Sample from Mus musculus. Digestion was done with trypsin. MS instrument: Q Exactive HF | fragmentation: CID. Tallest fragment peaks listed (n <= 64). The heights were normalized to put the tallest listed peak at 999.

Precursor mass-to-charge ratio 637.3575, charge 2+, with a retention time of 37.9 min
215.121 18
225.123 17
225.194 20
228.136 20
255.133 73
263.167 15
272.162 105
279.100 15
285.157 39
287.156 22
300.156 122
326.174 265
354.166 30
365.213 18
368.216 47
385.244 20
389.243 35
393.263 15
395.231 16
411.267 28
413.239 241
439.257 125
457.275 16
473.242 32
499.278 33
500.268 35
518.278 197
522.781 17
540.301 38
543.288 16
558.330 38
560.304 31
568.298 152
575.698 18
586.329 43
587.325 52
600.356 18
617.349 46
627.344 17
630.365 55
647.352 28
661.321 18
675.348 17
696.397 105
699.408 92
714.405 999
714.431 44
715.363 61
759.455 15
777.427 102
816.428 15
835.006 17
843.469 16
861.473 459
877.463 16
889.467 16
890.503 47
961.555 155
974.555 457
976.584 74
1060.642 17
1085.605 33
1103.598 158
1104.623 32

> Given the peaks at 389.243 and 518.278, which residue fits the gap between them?
A gap of 129.035 fits glutamate (E), residue mass 129.043.

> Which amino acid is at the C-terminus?
Residue: lysine (K).

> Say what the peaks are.
389.243 y3, 518.278 y4, 617.349 y5, 714.405 y6, 861.473 y7, 974.555 y8, 1103.598 y9, 300.156 b2, 413.239 b3, 560.304 b4, 500.268 y4-18, 696.397 y6-18, 843.469 y7-18, 395.231 b3-18, 272.162 a2, 385.244 a3, 326.174 internal-PVE, 439.257 internal-PVEL, 473.242 internal-FPVE, 568.298 internal-PVELE

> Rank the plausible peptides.
[Carbamidomethyl]-LELFPVELEK (prob. 0.85); or another sequence or form (prob. 0.15)

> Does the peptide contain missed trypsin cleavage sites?
Missed cleavages: none.

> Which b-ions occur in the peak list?
b2, b3 and b4.

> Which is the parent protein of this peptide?
Neurabin-2 (Ppp1r9b, Q6R891), residues 492 to 501; it is shared, with other genes numbering 1.

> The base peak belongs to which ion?
The signal at m/z 714.405 corresponds to y6, namely the last 6 residues (PVELEK), charge 1+.